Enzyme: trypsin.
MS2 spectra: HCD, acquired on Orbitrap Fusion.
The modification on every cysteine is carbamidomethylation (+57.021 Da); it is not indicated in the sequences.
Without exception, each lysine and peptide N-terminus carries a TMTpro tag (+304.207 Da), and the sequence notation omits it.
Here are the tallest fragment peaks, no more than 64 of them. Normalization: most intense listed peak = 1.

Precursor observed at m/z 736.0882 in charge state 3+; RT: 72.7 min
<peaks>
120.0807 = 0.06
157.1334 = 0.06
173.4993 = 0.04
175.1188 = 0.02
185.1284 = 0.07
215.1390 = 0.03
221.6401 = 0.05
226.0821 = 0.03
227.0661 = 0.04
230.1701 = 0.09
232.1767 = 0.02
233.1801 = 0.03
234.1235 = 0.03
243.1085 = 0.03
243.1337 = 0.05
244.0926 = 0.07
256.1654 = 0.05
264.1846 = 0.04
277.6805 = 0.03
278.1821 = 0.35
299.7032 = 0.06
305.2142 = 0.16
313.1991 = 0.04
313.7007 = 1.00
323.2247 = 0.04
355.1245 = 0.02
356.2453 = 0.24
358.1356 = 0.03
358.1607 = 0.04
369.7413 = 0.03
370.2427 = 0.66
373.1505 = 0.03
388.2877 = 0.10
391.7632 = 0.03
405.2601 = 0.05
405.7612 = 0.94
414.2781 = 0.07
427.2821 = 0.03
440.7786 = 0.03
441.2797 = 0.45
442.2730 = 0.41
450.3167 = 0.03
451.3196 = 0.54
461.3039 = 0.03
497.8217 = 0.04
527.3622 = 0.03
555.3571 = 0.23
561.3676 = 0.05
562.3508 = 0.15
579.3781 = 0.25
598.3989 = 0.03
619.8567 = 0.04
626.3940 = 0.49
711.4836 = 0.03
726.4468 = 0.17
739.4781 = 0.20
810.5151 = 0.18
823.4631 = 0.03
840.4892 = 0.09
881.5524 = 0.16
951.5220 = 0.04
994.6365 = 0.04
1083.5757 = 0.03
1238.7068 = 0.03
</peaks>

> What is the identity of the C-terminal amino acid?
K = lysine.

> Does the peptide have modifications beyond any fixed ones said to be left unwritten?
No, none to report.

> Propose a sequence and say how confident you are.
HLAIAALEDQNFQK, probability 0.99

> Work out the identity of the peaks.
mz,ion
451.32,y1
579.38,y2
726.45,y3
840.49,y4
1083.58,y6
442.27,b1
221.64,b1++
555.36,b2
278.18,b2++
626.39,b3
313.70,b3++
739.48,b4
370.24,b4++
810.52,b5
405.76,b5++
881.55,b6
441.28,b6++
994.64,b7
497.82,b7++
1238.71,b9
619.86,b9++
561.37,y2-H2O
823.46,y4-NH3
951.52,y5-NH3
414.28,a1
527.36,a2
598.40,a3
711.48,a4
157.13,int(LA-CO)
185.13,int(LA)
215.14,int(LE-CO)
243.11,int(QN)
243.13,int(LE)
244.09,int(DQ)
256.17,int(AIA)
358.14,int(DQN)
358.16,int(LED)
120.08,F immonium
305.21,cleaved tag